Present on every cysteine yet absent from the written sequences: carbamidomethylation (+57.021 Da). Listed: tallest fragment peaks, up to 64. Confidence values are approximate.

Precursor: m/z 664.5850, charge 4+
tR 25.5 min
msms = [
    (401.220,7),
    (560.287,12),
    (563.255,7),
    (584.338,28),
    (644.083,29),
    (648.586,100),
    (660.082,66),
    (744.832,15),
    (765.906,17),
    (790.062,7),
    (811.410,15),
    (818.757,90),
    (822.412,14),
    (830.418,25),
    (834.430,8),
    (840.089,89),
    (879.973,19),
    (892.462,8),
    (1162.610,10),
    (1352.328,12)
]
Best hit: HSGRPGGM[Oxidation]TVETFDQLQQRIPER - 0.90
Modified residues: oxidation on M8
Elemental formula: C111H179N37O37S
Error: +4.7 ppm
Explained intensity: 64%
Bond coverage: 6 of 22
Protein: Large ribosomal subunit protein uL13c (RPL13, Q9SYL9)
Protein positions: 167-189
Protein's organism: Arabidopsis thaliana
Order not shown by the fragments: S2-T9, T12-D14, Q15-I20, P21-R23
Ion assignments: {"648.586": "parent-CH4SO(4+)", "840.089": "y22(3+)", "660.082": "parent-H2O(4+)", "584.338": "y9(2+)", "830.418": "y13(2+)", "879.973": "y14(2+)", "765.906": "y12(2+)", "744.832": "b14(2+)", "401.220": "y3", "563.255": "b11(2+)"}

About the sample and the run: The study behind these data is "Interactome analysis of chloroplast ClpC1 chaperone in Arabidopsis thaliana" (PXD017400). The biological material was derived from Arabidopsis thaliana. Strep-Tactin XT affinity purification, SDS-PAGE, 6 gel slices per lane, in-gel trypsin digestion, nanoLC C18 100 min gradient, Q Exactive data-dependent MS/MS. The sample: material: rosette leaf, StrepTactin affinity eluate. The enzyme used for digestion was trypsin. These spectra were measured on Q Exactive.